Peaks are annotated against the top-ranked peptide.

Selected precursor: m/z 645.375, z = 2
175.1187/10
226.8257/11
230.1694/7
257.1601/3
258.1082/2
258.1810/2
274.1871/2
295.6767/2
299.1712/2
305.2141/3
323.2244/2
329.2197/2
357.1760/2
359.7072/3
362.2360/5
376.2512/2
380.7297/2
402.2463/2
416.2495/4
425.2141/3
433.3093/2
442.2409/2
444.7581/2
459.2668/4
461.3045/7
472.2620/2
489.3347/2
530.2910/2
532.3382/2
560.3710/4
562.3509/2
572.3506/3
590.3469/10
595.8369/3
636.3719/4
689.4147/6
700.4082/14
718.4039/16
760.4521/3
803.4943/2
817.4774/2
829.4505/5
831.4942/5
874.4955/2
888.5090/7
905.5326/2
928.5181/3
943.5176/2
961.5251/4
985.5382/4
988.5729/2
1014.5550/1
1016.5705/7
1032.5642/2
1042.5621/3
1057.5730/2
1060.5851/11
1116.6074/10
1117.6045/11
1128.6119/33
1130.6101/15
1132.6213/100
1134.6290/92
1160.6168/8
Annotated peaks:
175.1187,y1
274.1871,y2
402.2463,y3
459.2668,y4
572.3506,y5
700.4082,y6
829.4505,y7
928.5181,y8
362.2360,b1
461.3045,b2
590.3469,b3
718.4039,b4
831.4942,b5
888.5090,b6
1016.5705,b7
257.1601,y2-NH3
442.2409,y4-NH3
433.3093,a2
562.3509,a3
803.4943,a5
988.5729,a7
636.3719,prec-H2O²⁺
299.1712,internal QLG
357.1760,internal VEQ
305.2141,cleaved tag
ID: [+304.2071]-GVEQLGQVR - fairly high, 90%
Modified residues: a TMTpro tag on the N-terminus
Elemental formula: C49[13C]7H97N15[15N]2O17
Explained intensity: 25%
Neutral mass: 1288.735 Da
Order not fixed by the main ion series: none

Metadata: Protein digestion was performed with trypsin. Tandem mass spectra were obtained on Orbitrap Fusion Lumos.